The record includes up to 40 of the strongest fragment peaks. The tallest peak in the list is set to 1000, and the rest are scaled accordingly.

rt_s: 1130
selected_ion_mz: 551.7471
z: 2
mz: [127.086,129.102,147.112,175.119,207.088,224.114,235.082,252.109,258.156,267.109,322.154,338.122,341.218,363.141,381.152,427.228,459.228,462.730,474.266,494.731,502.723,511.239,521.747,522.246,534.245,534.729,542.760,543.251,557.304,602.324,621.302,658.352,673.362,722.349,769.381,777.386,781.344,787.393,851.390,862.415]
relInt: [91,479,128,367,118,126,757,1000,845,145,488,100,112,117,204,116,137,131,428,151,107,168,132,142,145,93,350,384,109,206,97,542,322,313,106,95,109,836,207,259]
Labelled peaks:
175.12 y1
322.15 y2
621.30 y5
722.35 y6
851.39 y7
494.73 y8²⁺
252.11 b2
381.15 b3
781.34 b7
258.16 y2-CH4SO
557.30 y5-CH4SO
658.35 y6-CH4SO
787.39 y7-CH4SO
462.73 y8-CH4SO²⁺
235.08 b2-NH3
363.14 b3-H2O
224.11 a2
Best match: NHETALDM[Oxidation]R
Estimated probability: 0.99
Calculated mass: 1101.4873 Da | Precursor error: -6.9 ppm | Explained intensity: 59% | Measured neutral mass: 1101.480 Da

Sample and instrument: Sample: Marchantia polymorpha. The proteins were cleaved with trypsin. Peptides were fragmented with HCD and the spectra were recorded on Orbitrap Exploris 480.